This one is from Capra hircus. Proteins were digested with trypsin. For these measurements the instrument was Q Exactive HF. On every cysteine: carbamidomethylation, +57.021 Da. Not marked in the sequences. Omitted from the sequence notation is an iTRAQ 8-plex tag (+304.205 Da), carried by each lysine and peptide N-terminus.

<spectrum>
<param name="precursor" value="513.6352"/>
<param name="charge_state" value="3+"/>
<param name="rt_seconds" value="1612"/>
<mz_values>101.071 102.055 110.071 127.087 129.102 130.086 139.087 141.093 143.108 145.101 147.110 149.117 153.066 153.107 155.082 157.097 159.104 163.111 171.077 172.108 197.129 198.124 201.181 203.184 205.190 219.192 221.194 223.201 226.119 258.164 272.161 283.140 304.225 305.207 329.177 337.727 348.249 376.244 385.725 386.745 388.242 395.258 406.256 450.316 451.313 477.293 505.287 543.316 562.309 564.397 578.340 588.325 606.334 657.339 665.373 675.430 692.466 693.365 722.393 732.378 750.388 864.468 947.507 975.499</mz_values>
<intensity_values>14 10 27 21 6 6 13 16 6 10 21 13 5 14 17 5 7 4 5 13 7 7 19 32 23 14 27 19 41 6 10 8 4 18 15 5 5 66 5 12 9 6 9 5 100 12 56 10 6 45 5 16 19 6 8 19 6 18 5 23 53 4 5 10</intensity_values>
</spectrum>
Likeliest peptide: AETSGPQIK
Assignment confidence: 99%
Modifications: only the fixed ones; Theoretical neutral mass: 1537.8925 Da; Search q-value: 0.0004; Neutral mass: 1537.884 Da
Explained peaks: 101.071 (Q immonium), 102.055 (E immonium), 127.087 (GP-28 internal), 155.082 (GP internal), 198.124 (PQ-28 internal), 226.119 (PQ internal), 305.207 (intact tag), 348.249 (a1), 376.244 (b1), 386.745 (y4-17^2+), 395.258 (y4^2+), 451.313 (y1), 477.293 (a2), 505.287 (b2), 564.397 (y2), 578.340 (a3), 588.325 (b3-18), 606.334 (b3), 665.373 (a4), 675.430 (y3-17), 693.365 (b4), 722.393 (a5), 732.378 (b5-18), 750.388 (b5), 947.507 (a7), 975.499 (b7)